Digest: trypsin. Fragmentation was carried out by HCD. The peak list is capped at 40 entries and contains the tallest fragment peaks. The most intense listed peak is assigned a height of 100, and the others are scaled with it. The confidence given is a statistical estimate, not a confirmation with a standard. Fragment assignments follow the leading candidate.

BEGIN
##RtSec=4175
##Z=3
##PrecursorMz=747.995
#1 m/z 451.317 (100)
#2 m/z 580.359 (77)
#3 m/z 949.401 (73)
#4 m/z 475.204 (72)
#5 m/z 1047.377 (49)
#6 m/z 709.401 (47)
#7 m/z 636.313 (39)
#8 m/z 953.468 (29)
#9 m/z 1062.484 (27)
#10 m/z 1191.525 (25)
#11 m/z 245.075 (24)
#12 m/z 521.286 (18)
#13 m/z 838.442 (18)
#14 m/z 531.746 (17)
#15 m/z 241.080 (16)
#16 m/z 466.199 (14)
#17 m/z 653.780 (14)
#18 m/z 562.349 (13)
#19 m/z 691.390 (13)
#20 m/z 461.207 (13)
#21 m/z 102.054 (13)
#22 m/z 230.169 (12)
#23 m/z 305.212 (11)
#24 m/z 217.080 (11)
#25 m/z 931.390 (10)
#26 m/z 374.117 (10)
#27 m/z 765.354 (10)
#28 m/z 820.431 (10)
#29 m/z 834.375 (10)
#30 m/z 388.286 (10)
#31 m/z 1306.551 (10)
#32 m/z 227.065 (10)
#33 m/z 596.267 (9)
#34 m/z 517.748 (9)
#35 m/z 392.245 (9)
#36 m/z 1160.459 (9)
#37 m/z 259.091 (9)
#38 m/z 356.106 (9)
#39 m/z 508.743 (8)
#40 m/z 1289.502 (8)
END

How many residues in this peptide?
Residue count: 13.

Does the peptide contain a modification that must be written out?
Yes. Reportable: a TMTpro tag on the N-terminus, phosphorylation on S5 and a TMTpro tag on K13.

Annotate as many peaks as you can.
imm E = 102.054; int. ED-28 = 217.080; int. ED-18 = 227.065; int. EE-18 = 241.080; int. ED = 245.075; int. EE = 259.091; intact tag = 305.212; int. EDE-18 = 356.106; int. EDE = 374.117; b1 = 392.245; y1 = 451.317; b2 = 521.286; y2-18 = 562.349; y2 = 580.359; b3 = 636.313; y3-18 = 691.390; y3 = 709.401; b4 = 765.354; y4-18 = 820.431; b5-98 = 834.375; y4 = 838.442; b6-98 = 949.401; y5 = 953.468; b6 = 1047.377; b7-98 = 1062.484; b7 = 1160.459; b8-98 = 1191.525; b8 = 1289.502; b9-98 = 1306.551

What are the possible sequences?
{"[+304.2071]-SEDES[+79.9663]DLEDEEEK[+304.2071]": 0.99}

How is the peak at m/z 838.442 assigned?
m/z 838.442 corresponds to y4, i.e. the last 4 residues (EEEK), charge 1+.

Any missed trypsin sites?
It has none.

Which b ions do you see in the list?
b1, b2, b3, b4, b6, b7 and b8.

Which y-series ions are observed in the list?
y1, y2, y3, y4 and y5.